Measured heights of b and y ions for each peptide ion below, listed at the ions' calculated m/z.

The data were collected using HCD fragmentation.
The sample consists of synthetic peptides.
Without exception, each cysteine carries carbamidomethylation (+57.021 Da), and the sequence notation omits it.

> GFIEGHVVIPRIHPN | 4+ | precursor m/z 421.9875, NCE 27
    133.061;150 [y1]
    205.097;210 [b2]
    230.114;999 [y2]
    318.181;20 [b3]
    367.172;20 [y3]
    394.568;120 [y10^3]
    413.575;320 [y11^3]
    423.751;50 [y7^2]
    456.590;500 [y12^3]
    473.285;110 [y8^2]
    494.284;999 [y13^3]
    522.819;170 [y9^2]
    543.307;20 [y14^3]
    591.349;80 [y10^2]
    619.859;460 [y11^2]
    636.358;40 [y5]
    684.381;370 [y12^2]
    733.410;190 [y6]
    846.494;80 [y7]
    945.563;160 [y8]
    1044.631;70 [y9]

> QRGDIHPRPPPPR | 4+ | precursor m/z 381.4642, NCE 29
    175.119;50 [y1]
    233.642;10 [y4^2]
    272.172;50 [y2]
    282.169;50 [y5^2]
    318.519;110 [y8^3]
    353.193;20 [b9^3]
    354.183;20 [b6^2]
    356.214;50 [y9^3]
    360.219;20 [y6^2]
    369.224;50 [y3]
    408.746;999 [y7^2]
    457.215;460 [b4]
    466.277;40 [y4]
    477.275;130 [y8^2]
    563.330;210 [y5]
    570.299;170 [b5]

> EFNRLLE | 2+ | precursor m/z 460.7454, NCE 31
    148.060;999 [y1]
    261.145;395 [y2]
    530.330;139 [y4]
    547.262;441 [b4]
    644.373;953 [y5]
    660.346;441 [b5]
    773.430;209 [b6]
    791.441;163 [y6]